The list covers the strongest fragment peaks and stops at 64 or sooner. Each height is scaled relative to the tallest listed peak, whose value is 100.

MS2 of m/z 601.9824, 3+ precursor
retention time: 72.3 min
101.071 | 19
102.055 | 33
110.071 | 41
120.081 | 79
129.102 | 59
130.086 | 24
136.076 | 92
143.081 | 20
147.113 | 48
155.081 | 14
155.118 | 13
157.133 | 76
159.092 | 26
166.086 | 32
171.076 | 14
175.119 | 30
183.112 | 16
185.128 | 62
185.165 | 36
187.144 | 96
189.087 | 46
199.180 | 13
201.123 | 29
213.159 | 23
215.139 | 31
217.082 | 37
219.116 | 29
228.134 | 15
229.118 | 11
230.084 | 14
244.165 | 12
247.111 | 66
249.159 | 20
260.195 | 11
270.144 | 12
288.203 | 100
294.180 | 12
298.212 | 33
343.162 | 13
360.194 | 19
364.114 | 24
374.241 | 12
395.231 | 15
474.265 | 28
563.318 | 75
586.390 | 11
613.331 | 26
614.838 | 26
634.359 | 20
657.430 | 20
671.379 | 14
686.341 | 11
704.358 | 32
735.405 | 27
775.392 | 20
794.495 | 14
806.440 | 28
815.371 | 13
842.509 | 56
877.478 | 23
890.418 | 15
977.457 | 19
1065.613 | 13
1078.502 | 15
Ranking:
#1 SEM[+15.9949]VIYEAAHAIVNLK (confidence 99%)
Calculated mass: 1802.9237 Da
Share of listed intensity explained: 28%
Cleavages seen: 11 of 15
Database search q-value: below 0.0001
Identified fragments: imm. E 102.055, imm. H 110.071, y1-H2O 129.102, y1-NH3 130.086, imm. Y 136.076, y1 147.113, a2 189.087, b2 217.082, y2 260.195, M[+15.9949]VI internal 360.194, b3 364.114, y3 374.241, y5 586.390, y11^2 614.838, y6 657.430, y12^2 671.379, y7 794.495, y10 1065.613

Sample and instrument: The sample is from Drosophila melanogaster. The peptides come from proteins digested with trypsin. Instrument: Q Exactive; fragmentation: HCD.